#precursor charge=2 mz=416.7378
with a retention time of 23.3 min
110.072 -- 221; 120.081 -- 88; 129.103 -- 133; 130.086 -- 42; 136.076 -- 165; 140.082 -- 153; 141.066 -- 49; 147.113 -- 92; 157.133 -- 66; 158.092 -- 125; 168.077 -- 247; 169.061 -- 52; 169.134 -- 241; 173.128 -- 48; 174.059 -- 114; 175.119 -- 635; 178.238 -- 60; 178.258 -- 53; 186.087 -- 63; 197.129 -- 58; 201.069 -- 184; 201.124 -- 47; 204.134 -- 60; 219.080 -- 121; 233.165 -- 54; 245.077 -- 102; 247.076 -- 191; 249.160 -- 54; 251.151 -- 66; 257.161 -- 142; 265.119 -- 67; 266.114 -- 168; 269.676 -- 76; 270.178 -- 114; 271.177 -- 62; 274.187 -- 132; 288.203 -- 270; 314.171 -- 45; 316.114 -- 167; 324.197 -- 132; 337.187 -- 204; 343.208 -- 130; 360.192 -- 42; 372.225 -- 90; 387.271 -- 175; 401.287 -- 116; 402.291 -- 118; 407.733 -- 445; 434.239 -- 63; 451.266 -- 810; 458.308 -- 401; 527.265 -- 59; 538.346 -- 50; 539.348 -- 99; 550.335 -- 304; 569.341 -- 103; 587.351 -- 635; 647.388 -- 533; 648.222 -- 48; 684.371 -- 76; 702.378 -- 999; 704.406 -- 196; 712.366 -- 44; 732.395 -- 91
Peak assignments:
  136.076 Y immonium
  158.092 a2
  168.077 b2-H2O
  169.061 b2-NH3
  169.134 int. PV-CO
  175.119 y1
  186.087 b2
  197.129 int. PV
  266.114 b3-NH3
  271.177 y2-NH3
  288.203 y2
  324.197 y5^2
  360.192 int. PVY
  407.733 prec-H2O^2
  434.239 y3-NH3
  451.266 y3
  527.265 b5-H2O
  550.335 y4
  647.388 y5
  704.406 y6
Possible sequences:
#1 QGPVYIR | 50%
#2 QGPVYLR | 50%
Leucine and isoleucine cannot be told apart here.

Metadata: Derived from Moorella thermoacetica ATCC 39073. Proteomics of the Moorella thermoacetica-CdS photosynthetic biohybrid system, aiming to clarify electron transport, CO2 fixation and energy production. Digested with trypsin. Peptides were fragmented with HCD and the spectra were recorded on Orbitrap Fusion Lumos.